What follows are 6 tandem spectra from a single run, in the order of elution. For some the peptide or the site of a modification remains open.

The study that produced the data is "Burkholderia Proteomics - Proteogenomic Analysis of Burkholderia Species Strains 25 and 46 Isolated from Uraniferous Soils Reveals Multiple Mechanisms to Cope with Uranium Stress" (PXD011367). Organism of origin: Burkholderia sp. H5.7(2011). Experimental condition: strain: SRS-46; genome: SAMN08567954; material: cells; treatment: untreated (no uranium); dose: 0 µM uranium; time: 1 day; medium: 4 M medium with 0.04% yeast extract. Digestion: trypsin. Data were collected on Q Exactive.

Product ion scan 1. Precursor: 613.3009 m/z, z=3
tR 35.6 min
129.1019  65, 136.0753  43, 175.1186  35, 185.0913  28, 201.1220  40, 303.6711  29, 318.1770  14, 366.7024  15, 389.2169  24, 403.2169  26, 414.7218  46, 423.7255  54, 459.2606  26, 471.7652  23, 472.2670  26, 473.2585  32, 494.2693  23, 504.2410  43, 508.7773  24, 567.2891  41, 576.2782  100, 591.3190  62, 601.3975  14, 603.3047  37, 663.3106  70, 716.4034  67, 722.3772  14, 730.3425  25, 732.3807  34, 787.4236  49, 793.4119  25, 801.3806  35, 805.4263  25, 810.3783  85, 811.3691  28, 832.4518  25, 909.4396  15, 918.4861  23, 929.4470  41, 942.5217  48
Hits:
1) TNTHIYAQVFSPC(+71.04)GTK | 0.35
Peak annotations: 129.1019: y1-H2O; 136.0753: imm(Y); 567.2891: b5; 576.2782: y5; 663.3106: y6; 730.3425: b6; 801.3806: b7; 810.3783: y7; 909.4396: y8; 929.4470: b8

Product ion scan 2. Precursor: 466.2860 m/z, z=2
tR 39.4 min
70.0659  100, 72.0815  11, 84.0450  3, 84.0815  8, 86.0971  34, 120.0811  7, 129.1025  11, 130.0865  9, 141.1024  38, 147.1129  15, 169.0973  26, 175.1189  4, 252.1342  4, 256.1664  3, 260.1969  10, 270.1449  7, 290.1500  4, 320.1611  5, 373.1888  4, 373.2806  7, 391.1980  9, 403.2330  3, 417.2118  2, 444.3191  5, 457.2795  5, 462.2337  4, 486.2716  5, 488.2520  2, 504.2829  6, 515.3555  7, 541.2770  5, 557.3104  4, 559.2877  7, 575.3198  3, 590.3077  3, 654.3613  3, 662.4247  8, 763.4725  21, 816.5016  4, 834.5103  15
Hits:
1) PATFAALLK | 0.99
Molecular formula: C45H74N10O11
Mass error: +3.9 ppm
Cleavages seen: 8 of 8
Residues whose order the peaks leave open: none
Peak annotations: 70.0659: imm(P); 84.0815: imm(K-NH3); 86.0971: imm(L/I); 120.0811: imm(F); 129.1025: y1-H2O; 130.0865: y1-NH3; 141.1024: a2; 147.1129: y1; 169.0973: b2; 252.1342: b3-H2O; 256.1664: int(AAL); 260.1969: y2; 270.1449: b3; 290.1500: int(FAA); 320.1611: int(ATF); 373.2806: y3; 391.1980: int(ATFA); 403.2330: int(FAAL); 417.2118: b4; 444.3191: y4; 457.2795: p-H2O++; 488.2520: b5; 515.3555: y5; 541.2770: b6-H2O; 559.2877: b6; 654.3613: b7-H2O; 662.4247: y6; 763.4725: y7; 816.5016: y8-H2O; 834.5103: y8

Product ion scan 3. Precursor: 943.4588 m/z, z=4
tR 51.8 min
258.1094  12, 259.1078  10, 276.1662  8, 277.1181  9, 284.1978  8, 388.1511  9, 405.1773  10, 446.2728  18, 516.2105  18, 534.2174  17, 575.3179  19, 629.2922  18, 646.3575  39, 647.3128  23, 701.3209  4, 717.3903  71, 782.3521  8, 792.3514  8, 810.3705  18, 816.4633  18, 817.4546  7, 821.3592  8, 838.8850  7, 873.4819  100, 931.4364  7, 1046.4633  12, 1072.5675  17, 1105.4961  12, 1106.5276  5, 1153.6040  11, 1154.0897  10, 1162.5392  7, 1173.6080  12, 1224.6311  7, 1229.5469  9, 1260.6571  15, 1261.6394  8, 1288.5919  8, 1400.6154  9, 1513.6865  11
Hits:
1) EFEQIYPQPGWVEHDPQEIWSTQAGVAAEAVTR picked at isotope +2 | 0.90
Molecular formula: C170H246N44O54
Cleavages seen: 15 of 32
Residues whose order the peaks leave open: E1-F2, E3-Q4, P7-E18, I19-W20, Q23-A24, A30-V31, T32-R33
Peak annotations: 258.1094: int(EQ); 259.1078: b2-H2O; 276.1662: y2; 277.1181: b2; 388.1511: b3-H2O; 405.1773: int(FEQ); 446.2728: y4; 516.2105: b4-H2O; 534.2174: b4; 575.3179: y5; 629.2922: b5-H2O; 646.3575: y6; 647.3128: b5; 717.3903: y7; 792.3514: b6-H2O; 810.3705: b6; 816.4633: y8; 873.4819: y9; 1072.5675: y11; 1105.4961: b18++; 1173.6080: y12; 1260.6571: y13

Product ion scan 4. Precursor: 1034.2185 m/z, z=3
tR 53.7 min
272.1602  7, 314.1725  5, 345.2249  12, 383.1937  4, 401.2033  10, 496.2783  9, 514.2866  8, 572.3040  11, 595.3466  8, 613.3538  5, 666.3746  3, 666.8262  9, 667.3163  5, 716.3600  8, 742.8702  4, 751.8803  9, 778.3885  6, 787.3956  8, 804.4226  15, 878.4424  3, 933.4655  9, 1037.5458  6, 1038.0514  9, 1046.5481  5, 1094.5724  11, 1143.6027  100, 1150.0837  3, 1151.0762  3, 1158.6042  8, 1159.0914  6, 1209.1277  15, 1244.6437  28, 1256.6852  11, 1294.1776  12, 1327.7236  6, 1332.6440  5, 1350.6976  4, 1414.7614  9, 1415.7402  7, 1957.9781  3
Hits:
1) TVAELVATQNPADVAALSALPLEGSTVDAVR with a sodium ion in place of a proton (+21.982 Da); the site is not settled | 0.90
Peak annotations: 272.1602: b3; 314.1725: int(AEL); 345.2249: y3; 383.1937: b4-H2O; 401.2033: b4; 496.2783: b5-H2O; 514.2866: b5; 572.3040: y11++; 595.3466: b6-H2O; 613.3538: b6; 787.3956: y8-NH3; 804.4226: y8; 933.4655: y9; 1037.5458: y21++; 1038.0514: y21++ isotope; 1046.5481: y10; 1094.5724: y22++; 1143.6027: y11; 1150.0837: y23-NH3++; 1158.6042: y23++; 1209.1277: y24++; 1244.6437: y25++; 1256.6852: y12; 1294.1776: y26++; 1327.7236: y13; 1332.6440: b13; 1414.7614: y14

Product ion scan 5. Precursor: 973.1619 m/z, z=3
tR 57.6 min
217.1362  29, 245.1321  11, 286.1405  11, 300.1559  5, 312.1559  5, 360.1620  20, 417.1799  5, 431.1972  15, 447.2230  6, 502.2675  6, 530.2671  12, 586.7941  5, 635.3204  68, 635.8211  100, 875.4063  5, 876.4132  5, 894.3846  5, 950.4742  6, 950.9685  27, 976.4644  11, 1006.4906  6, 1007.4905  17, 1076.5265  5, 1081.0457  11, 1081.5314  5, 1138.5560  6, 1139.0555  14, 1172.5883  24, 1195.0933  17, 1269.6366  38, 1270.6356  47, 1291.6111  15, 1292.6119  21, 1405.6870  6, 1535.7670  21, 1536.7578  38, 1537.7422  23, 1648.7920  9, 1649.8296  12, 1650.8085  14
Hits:
1) MLDAVIDFLPSPVDIPPVTGELENGEK with a sodium ion in place of a proton (+21.982 Da); the site is not settled | 0.40
Peak annotations: 217.1362: a2; 245.1321: b2; 286.1405: int(DAV); 300.1559: int(LDA); 360.1620: b3; 431.1972: b4; 447.2230: y4; 530.2671: b5; 586.7941: y11++; 635.3204: y12++; 635.8211: y12++ isotope; 875.4063: y8; 876.4132: y8 isotope; 950.4742: y18++; 976.4644: y9; 1172.5883: y11; 1269.6366: y12; 1270.6356: y12 isotope; 1535.7670: b14

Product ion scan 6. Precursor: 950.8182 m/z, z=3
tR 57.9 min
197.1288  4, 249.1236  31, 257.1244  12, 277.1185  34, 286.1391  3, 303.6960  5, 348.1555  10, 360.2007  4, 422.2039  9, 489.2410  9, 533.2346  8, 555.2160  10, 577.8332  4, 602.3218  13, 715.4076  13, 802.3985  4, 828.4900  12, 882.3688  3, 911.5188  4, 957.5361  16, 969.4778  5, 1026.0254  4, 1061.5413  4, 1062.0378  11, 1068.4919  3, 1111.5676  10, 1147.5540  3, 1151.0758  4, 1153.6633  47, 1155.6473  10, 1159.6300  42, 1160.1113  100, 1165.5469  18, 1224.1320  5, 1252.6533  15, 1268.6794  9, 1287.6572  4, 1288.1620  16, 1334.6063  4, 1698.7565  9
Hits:
1) FEAGQPVALNGVEFTDPVELLLEANR + a sodium ion in place of a proton (+21.982 Da) (site open) | 0.90
Peak annotations: 197.1288: int(PV); 249.1236: a2; 257.1244: int(AGQ); 277.1185: b2; 348.1555: b3; 360.2007: y3; 489.2410: y4; 533.2346: b5; 602.3218: y5; 715.4076: y6; 828.4900: y7; 957.5361: y8; 969.4778: y17++; 1026.0254: y18++; 1061.5413: y19++; 1151.0758: y21-NH3++; 1153.6633: y10; 1268.6794: y11; 1287.6572: y24++